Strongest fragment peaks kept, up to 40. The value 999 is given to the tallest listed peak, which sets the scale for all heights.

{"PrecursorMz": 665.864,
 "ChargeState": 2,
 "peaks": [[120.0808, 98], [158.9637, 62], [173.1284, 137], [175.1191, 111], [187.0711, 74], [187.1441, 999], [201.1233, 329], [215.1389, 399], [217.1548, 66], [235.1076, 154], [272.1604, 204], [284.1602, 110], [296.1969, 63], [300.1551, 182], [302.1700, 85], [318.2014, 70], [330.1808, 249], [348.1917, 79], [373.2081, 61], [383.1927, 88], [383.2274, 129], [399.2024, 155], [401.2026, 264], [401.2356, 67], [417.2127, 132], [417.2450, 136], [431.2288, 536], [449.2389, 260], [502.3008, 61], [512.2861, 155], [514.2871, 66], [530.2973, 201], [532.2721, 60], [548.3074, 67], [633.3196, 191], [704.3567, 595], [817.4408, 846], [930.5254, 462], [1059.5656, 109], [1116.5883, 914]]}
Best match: TLGEIIATDLER 99%
Modified residues: none
Cleavages seen: 9 of 11
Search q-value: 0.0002
Residues the ladder does not order: T1-L2, L10-E11
Fragment assignments: 187.1441 a_2, 1116.5883 y_10, 817.4408 y_7, 704.3567 y_6, 930.5254 y_8, 215.1389 b_2, 401.2026 b_4, 272.1604 b_3, 633.3196 y_5, 300.1551 internal LGE, 417.2450 y_3, 175.1191 y_1, 1059.5656 y_9, 383.1927 b_4-H2O, 187.0711 internal GE, 514.2871 b_5, 373.2081 a_4, 532.2721 y_4

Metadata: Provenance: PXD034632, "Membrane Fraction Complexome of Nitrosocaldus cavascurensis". Sample species: Candidatus Nitrosocaldus cavascurensis. Conditions of this sample: material: cell membrane fraction; medium: freshwater medium with 1 mM ammonium chloride and 1 mM pyruvate; setting: bioreactor batch culture at 68 °C, pH 7.0; extract: n-dodecyl-beta-D-maltoside solubilized membrane proteins, blue-native PAGE gel bands. Digestion: trypsin. The mass spectrometer was Q Exactive HF. Fragment m/z values are singly charged equivalents where a charge could be assigned, and as recorded otherwise.